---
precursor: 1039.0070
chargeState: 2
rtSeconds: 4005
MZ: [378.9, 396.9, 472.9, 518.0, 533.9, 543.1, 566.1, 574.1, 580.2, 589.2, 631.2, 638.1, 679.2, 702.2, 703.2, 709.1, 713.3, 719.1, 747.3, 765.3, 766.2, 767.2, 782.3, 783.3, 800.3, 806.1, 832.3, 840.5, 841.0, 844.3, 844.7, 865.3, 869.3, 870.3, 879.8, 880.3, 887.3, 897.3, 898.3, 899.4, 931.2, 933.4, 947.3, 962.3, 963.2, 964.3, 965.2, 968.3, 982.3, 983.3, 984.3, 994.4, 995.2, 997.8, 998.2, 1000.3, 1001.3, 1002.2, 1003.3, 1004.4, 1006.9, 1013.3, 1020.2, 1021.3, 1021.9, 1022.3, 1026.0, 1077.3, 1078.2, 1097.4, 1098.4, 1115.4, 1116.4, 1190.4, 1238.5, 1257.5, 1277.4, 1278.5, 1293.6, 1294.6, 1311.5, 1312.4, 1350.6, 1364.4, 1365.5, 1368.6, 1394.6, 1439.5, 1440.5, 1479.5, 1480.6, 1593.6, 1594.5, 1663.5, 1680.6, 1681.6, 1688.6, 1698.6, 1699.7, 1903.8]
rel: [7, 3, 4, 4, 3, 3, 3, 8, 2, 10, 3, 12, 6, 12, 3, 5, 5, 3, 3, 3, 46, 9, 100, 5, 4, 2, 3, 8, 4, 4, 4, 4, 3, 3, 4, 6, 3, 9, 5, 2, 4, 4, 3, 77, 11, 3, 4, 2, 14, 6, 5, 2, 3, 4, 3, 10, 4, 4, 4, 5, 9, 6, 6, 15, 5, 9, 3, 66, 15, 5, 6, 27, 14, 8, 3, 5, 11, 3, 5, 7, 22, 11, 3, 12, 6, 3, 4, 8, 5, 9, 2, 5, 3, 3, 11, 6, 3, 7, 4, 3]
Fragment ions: 378.9 y3 +GM(+15.99)R | 638.1 y5 +C(+57.02)V | 709.1 y6 +A | 766.2 y7 +G | 865.3 y8 +V | 962.3 y9 +P | 1077.3 y10 +D | 1190.4 y11 +I | 1277.4 y12 +S | 1364.4 y13 +S | 1479.5 y14 +D | 1593.6 y15 +N | 897.3 y17(2+) +IS | 713.3 b7 | 800.3 b8 +S | 887.3 b9 +S | 1000.3 b10 +I | 1115.4 b11 +D | 1311.5 b13 +PV | 1368.6 b14 +G | 1439.5 b15 +A | 1698.6 b17 +C(+57.02)V | 1663.5 y16-NH3 | 580.2 b6-H2O | 782.3 b8-H2O | 869.3 b9-H2O | 870.3 b9-NH3 | 1097.4 b11-H2O | 1098.4 b11-NH3 | 1294.6 b13-NH3 | 1350.6 b14-H2O | 982.3 y19(2+) or b10-H2O | 1680.6 y16 or b17-H2O | 767.2 y7 M+1 | 963.2 y9 M+1 | 1001.3 b10 M+1 | 1078.2 y10 M+1 | 1116.4 b11 M+1 | 1278.5 y12 M+1 | 1312.4 b13 M+1 | 1365.5 y13 M+1 | 1440.5 b15 M+1 | 1480.6 y14 M+1 | 1594.5 y15 M+1 | 1699.7 b17 M+1
Shortlist:
  IAVISNDSSIDPVGAC(+57.02)VGM(+15.99)R	very high, 99%
Monoisotopic mass: 2075.9980 Da
Mass error: +0.7 ppm
Explained intensity: 70%
Backbone bonds with an ion: 13 of 19
Precursor neutral mass: 2075.999 Da
Residues the ladder does not order: I1-V3, I4-S5, C16-V17, G18-R20

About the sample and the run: Organism of origin: Rhizobium cf. leguminosarum. Experimental condition: material: whole cell lysate; treatment: sulfoquinovose. The protein sample was treated with trypsin for digestion. The fragmentation method was CID, and the measurements were made on LTQ Orbitrap Elite. Fragment tolerance: 0.5 m/z.